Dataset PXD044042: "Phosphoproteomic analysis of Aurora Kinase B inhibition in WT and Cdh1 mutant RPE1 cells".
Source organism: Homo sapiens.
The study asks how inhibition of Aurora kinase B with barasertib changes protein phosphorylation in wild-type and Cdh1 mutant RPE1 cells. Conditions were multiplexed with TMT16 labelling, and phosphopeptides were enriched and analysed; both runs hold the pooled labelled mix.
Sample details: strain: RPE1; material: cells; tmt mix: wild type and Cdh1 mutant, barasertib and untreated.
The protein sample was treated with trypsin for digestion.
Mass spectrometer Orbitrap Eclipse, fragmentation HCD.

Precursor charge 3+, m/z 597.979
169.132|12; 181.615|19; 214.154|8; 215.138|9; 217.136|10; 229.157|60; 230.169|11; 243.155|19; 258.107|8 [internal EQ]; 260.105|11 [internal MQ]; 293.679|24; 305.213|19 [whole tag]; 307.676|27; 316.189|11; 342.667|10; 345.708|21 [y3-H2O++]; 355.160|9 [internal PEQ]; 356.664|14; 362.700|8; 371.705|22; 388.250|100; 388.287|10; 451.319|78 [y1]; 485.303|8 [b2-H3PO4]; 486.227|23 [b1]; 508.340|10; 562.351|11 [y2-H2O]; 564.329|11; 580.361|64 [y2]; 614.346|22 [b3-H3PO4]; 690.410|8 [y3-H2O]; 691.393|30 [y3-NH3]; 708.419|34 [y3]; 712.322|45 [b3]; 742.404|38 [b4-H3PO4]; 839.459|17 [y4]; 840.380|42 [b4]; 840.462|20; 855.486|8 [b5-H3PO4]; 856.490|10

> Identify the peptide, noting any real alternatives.
(tmtpro)-T(ph)PEQIMQEK(tmtpro) - near certain

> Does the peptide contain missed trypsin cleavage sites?
It has none.